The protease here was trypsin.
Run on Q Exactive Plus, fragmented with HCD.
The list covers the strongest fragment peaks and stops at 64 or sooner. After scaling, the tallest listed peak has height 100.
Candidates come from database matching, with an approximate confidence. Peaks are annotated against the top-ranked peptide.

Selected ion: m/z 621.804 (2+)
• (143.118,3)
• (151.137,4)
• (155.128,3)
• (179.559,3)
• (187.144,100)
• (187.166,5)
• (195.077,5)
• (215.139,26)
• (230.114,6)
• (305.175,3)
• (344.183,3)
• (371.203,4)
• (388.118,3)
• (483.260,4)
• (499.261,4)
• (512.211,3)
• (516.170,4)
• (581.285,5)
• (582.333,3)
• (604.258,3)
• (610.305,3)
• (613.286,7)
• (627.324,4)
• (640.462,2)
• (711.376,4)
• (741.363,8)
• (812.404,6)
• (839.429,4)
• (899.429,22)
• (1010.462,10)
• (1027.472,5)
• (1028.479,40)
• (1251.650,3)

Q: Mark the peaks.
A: 155.128 (y1); 371.203 (y3); 499.261 (y4); 627.324 (y5); 741.363 (y6); 812.404 (y7); 899.429 (y8); 1028.479 (y9); 215.139 (b2); 344.183 (b3); 1010.462 (y9-H2O); 187.144 (a2); 230.114 (int(QT))

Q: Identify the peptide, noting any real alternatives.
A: {"TIESANQQTDK[Label:13C(6)15N(2)]": 0.99}

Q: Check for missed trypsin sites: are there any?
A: Zero missed sites.

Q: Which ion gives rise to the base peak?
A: What appears at m/z 187.144 is a2, namely the first 2 residues (TI), charge 1+, minus CO.

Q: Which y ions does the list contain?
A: y1, y3, y4, y5, y6, y7, y8 and y9.